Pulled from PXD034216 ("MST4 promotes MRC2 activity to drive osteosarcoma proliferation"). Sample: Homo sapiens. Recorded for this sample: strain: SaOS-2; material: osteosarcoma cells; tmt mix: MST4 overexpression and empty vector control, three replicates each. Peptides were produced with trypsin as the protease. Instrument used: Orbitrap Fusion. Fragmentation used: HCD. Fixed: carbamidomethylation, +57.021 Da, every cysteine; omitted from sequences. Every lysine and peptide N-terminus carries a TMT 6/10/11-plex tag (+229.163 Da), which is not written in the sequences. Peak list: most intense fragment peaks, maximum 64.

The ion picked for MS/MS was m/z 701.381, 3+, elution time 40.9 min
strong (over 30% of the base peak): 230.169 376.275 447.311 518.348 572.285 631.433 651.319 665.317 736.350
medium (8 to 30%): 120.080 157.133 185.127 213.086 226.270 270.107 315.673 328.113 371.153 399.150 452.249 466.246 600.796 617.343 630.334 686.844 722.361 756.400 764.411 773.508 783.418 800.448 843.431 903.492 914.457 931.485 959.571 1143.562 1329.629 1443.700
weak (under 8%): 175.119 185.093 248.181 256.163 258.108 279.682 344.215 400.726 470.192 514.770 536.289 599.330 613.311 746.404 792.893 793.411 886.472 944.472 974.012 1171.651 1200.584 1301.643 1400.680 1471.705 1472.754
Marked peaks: 376.28 is y1, 447.31 is y2, 518.35 is y3, 631.43 is y4, 773.51 is y6, 959.57 is y8, 1171.65 is y10, 630.33 is b3, 315.67 is b3^2, 800.45 is b5, 400.73 is b5^2, 931.49 is b6, 466.25 is b6^2, 514.77 is b7^2, 1143.56 is b8, 572.29 is b8^2, 1200.58 is b9, 600.80 is b9^2, 1329.63 is b10, 665.32 is b10^2, 1471.71 is b12, 736.35 is b12^2, 792.89 is b13^2, 613.31 is b3-NH3, 783.42 is b5-NH3, 914.46 is b6-NH3, 903.49 is a6, 1443.70 is a12, 157.13 is int(AL-CO), 185.09 is int(PD-CO), 185.13 is int(AL), 213.09 is int(PD), 256.16 is int(AAL), 258.11 is int(GEA), 270.11 is int(PDG), 399.15 is int(PDGE), 230.17 is whole tag
Putative IDs:
1. ERDLGMPDGEAALAAK | 0.98
Molecular formula: C84[13C]8H154N22[15N]2O29S
Share of listed intensity explained: 76%
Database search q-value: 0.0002
Taxon: Homo sapiens
Observed mass: 2101.121 Da